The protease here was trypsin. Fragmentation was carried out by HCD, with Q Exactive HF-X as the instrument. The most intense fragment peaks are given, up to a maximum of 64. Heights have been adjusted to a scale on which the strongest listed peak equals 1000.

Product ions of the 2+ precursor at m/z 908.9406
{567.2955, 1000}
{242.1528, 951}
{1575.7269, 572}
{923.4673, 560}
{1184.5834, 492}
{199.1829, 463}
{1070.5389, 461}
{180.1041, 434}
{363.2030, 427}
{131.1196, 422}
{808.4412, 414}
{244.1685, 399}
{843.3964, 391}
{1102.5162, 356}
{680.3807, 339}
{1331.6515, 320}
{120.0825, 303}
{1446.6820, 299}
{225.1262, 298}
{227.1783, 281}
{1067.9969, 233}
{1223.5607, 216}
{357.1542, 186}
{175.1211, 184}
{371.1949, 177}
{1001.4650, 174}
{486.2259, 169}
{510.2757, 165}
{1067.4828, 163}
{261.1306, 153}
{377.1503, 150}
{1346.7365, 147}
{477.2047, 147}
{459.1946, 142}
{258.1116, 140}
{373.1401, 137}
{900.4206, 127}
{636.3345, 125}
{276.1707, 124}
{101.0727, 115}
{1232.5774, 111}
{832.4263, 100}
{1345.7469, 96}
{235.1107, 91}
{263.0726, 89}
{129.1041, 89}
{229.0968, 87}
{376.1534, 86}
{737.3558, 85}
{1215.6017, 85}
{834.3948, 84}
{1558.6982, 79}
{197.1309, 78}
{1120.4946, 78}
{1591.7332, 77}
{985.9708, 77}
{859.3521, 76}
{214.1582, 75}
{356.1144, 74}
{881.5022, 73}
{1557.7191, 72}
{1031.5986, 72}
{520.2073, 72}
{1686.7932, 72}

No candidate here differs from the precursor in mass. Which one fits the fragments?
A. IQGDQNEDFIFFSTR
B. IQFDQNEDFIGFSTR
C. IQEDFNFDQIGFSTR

The answer is IQEDFNFDQIGFSTR, option C.

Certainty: 99%
Ions assigned: y1 (175.12) | y2 (276.17) | y3 (363.20) | y4 (510.28) | y5 (567.30) | y6 (680.38) | y7 (808.44) | y8 (923.47) | y9 (1070.54) | y10 (1184.58) | y11 (1331.65) | y12 (1446.68) | y13 (1575.73) | b2 (242.15) | b3 (371.19) | b4 (486.23) | y13-H2O (1557.72) | y13-NH3 (1558.70) | y14-H2O²⁺ (843.40) | b2-NH3 (225.13) | b10-H2O (1232.58) | a2 (214.16) | parent-NH3²⁺ (900.42) | internal-FS (235.11) | internal-QE (258.11) | internal-QED (373.14) | internal-DFN (377.15) | internal-QEDF (520.21) | Imm-Q (101.07) | Imm-F (120.08)